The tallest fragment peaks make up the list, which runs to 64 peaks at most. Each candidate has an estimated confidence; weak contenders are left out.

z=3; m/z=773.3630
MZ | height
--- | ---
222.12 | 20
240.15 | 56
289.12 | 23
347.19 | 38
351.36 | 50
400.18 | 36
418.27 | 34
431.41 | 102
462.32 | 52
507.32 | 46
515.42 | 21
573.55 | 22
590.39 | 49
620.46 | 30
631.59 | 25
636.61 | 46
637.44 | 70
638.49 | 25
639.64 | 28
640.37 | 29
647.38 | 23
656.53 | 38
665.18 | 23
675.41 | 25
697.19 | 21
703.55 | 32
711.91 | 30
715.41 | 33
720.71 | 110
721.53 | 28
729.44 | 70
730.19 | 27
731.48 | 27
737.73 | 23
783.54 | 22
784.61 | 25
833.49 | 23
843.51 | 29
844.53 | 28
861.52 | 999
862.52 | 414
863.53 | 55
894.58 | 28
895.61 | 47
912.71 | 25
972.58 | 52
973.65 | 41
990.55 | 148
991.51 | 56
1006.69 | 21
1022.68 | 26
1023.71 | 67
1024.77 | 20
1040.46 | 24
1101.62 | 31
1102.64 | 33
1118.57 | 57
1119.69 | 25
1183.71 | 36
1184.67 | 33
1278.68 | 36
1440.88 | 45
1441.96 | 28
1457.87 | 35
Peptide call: QKVGQLEEQC(cam)QEPC(pam)QDTVK 0.70 / another sequence or form 0.30
Observed mass: 2317.067 Da
What each peak is:
mz,ion
431.41,y7++
462.32,y4+
590.39,y5+
637.44,b6-NH3+
638.49,b6-NH3+ M+1
720.71,b12-H2O++ or b12-NH3++
729.44,b12++
783.54,b7+
843.51,y7-H2O+
861.52,y7+
862.52,y7+ M+1
894.58,b8-H2O+
895.61,b8-NH3+
972.58,y8-H2O+
973.65,y8-H2O+ M+1
990.55,y8+
991.51,y8+ M+1
1118.57,y9+
1119.69,y9+ M+1
1278.68,y10+
1457.87,b12+

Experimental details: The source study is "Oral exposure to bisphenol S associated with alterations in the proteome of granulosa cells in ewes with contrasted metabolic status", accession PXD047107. The origin of the sample is Ovis aries. The sample: strain: Ile-de-France; material: granulosa cells from preovulatory follicles; fraction: gel band 1. enzyme=trypsin. The mass spectrometer used for acquisition was LTQ Orbitrap Velos. The fragment scans are low resolution (about ±0.5 m/z).